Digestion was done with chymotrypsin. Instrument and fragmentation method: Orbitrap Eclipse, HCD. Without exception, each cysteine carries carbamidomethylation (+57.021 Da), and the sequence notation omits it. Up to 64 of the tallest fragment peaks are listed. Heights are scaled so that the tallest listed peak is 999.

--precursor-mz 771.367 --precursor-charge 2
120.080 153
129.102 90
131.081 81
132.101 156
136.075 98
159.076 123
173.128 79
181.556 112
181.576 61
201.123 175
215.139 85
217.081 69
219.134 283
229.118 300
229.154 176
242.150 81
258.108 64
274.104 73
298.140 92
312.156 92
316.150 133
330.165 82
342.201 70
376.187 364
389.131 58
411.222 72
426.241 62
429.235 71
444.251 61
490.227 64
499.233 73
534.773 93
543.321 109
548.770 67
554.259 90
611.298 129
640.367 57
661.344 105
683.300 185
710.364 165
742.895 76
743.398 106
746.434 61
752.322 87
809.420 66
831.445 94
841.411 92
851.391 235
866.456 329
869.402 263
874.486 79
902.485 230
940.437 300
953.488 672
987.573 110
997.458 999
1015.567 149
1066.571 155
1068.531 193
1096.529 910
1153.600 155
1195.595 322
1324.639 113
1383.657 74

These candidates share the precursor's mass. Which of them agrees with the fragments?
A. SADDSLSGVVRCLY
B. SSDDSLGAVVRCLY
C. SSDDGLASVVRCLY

The answer is SADDSLSGVVRCLY, option A. Matched b and y ion counts: 10 for A, 3 for B and 3 for C.

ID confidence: almost certain, 99%
Matched peaks:
  131.081 a2
  136.075 immonium Y
  159.076 b2
  274.104 b3
  298.140 internal-DSL-H2O
  316.150 internal-DSL
  389.131 b4
  611.298 y4
  710.364 y5
  866.456 y7
  953.488 y8
  1066.571 y9
  1153.600 y10
  1383.657 y12